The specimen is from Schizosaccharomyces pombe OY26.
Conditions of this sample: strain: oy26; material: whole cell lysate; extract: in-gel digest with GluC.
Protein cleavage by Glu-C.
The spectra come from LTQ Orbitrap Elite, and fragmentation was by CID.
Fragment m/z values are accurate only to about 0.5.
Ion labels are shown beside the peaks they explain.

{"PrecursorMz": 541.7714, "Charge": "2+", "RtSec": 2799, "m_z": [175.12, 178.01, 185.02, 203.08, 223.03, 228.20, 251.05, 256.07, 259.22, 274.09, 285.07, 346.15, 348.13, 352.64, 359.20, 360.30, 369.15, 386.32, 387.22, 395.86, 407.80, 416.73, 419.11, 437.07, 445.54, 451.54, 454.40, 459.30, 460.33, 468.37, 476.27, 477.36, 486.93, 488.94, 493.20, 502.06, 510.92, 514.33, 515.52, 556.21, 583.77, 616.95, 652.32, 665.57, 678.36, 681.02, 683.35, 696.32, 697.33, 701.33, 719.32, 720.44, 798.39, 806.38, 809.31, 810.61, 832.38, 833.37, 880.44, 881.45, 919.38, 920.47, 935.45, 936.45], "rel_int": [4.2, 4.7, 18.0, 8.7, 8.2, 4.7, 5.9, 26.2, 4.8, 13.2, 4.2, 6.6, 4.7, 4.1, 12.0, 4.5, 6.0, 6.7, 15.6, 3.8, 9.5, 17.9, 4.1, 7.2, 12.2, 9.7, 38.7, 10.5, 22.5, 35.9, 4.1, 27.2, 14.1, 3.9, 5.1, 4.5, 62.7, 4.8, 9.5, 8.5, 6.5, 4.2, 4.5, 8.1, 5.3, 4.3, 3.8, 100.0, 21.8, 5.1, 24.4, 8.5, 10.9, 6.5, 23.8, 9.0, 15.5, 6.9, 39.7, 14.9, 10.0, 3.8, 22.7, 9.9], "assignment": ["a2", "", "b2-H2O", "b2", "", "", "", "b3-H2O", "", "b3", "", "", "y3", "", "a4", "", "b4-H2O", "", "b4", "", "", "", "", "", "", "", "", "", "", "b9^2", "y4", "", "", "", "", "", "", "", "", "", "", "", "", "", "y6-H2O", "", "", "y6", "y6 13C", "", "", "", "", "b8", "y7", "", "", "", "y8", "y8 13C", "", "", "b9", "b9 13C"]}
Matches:
1. TTAIYGKAEE, 0.99
Modifications: none | Formula: C47H75N11O18 | Calculated monoisotopic mass: 1081.5292 Da | Taxon: Schizosaccharomyces pombe | Observed mass: 1081.528 Da | Stretches of unproven order: Y5-G6